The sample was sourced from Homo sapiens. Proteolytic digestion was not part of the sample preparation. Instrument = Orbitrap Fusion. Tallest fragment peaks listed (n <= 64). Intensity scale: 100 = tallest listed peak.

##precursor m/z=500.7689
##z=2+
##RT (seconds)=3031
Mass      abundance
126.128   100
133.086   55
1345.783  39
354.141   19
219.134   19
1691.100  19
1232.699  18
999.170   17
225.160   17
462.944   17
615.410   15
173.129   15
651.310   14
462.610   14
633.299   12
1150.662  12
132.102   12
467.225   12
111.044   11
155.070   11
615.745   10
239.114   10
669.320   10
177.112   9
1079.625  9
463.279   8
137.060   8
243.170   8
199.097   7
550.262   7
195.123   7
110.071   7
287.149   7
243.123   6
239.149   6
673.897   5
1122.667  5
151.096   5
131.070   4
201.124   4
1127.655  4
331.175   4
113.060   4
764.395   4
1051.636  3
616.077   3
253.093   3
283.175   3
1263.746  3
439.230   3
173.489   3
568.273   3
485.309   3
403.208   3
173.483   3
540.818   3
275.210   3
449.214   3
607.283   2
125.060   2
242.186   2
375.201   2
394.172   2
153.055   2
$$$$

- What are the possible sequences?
  THDITTISI
Confidence in the match: confident, 99%
Other candidates: none close

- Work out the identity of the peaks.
  110.071 (imm(H)); 132.102 (y1); 201.124 (y2-H2O); 219.134 (y2); 239.114 (b2); 354.141 (b3); 439.230 (a4); 449.214 (b4-H2O); 467.225 (b4); 550.262 (b5-H2O); 568.273 (b5); 651.310 (b6-H2O); 669.320 (b6); 764.395 (b7-H2O)

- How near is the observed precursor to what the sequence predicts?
  The theoretical value, m/z 500.7691, yields a relative error of -0.4 ppm.